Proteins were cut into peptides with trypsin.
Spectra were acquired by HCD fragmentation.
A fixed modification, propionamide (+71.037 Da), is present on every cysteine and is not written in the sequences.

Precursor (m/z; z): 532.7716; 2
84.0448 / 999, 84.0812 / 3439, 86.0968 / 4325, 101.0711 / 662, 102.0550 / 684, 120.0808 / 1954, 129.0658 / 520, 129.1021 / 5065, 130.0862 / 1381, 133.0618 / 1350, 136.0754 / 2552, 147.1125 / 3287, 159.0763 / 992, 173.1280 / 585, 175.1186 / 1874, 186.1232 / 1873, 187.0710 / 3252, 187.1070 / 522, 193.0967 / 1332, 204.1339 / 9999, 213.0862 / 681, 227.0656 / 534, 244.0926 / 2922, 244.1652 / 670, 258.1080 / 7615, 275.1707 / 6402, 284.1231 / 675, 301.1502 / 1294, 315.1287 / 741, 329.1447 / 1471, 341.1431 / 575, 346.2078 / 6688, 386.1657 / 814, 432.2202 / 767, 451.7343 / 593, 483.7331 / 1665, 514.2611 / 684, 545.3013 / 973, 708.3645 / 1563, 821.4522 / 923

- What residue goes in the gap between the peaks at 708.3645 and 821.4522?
  Gap: 113.0877 | Match: leucine or isoleucine (L/I) | Residue mass: 113.0841

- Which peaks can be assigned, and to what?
  175.1186 = y1 +R | 432.2202 = y4 +AGE | 545.3013 = y5 +L | 708.3645 = y6 +Y | 821.4522 = y7 +L | 244.0926 = b2 +DQ | 227.0656 = b2-NH3 | 84.0448 = E-H2O immonium | 86.0968 = L/I immonium | 101.0711 = Q immonium | 102.0550 = E immonium | 136.0754 = Y immonium

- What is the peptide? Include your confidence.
  DQLYLAGER (confident, 99%)

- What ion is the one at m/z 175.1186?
  m/z 175.1186 is identified as y1, representing the last residue (R), charge 1+.